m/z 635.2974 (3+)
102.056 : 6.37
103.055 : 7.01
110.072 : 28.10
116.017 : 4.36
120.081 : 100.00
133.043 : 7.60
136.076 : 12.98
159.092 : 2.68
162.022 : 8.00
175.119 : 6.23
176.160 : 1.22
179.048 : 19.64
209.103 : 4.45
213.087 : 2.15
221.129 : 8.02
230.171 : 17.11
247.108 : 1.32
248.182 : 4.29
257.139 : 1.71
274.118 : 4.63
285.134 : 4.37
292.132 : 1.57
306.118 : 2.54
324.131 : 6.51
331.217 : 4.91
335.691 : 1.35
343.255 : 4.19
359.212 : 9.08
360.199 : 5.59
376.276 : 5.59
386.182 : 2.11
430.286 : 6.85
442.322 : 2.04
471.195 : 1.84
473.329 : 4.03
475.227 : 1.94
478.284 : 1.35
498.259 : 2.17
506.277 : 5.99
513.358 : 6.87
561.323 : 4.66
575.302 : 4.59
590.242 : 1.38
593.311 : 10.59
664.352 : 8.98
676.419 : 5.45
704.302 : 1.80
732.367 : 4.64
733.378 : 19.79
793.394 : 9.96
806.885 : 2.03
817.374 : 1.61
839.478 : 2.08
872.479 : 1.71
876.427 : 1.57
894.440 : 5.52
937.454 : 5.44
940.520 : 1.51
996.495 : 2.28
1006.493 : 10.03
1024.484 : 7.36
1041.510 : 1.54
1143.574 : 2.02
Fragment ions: 102.06 -> immonium E | 110.07 -> immonium H | 120.08 -> immonium F | 133.04 -> immonium C(cam) | 179.05 -> y1 | 209.10 -> int(HA) | 230.17 -> tag ion | 257.14 -> int(FH-CO) | 285.13 -> int(FH) | 292.13 -> y2 | 324.13 -> int(HAD) | 331.22 -> a1 | 359.21 -> b1 | 386.18 -> int(TFH) | 471.20 -> int(FHAD) | 478.28 -> a2 | 506.28 -> b2 | 575.30 -> b3-H2O | 593.31 -> b3 | 664.35 -> b4 | 793.39 -> b5 | 806.89 -> b12++ | 876.43 -> b6-H2O | 894.44 -> b6 | 1041.51 -> b7
Top hit: (+229.16)-EFSAETFTFHADLC(+57.02) (confidence 99%)
Chemical formula: C83[13C]4H123N18[15N]O27S
Mass error: +2.2 ppm
Intensity explained: 60%
Backbone bonds with an ion: 9 of 13
Protein match: Albumin (ALB, P49064)
Termini: one end was not made by the enzyme
Stretches of unproven order: T8-D12

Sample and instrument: This sample is of Felis catus origin. The protease used was trypsin. Recorded on Q Exactive.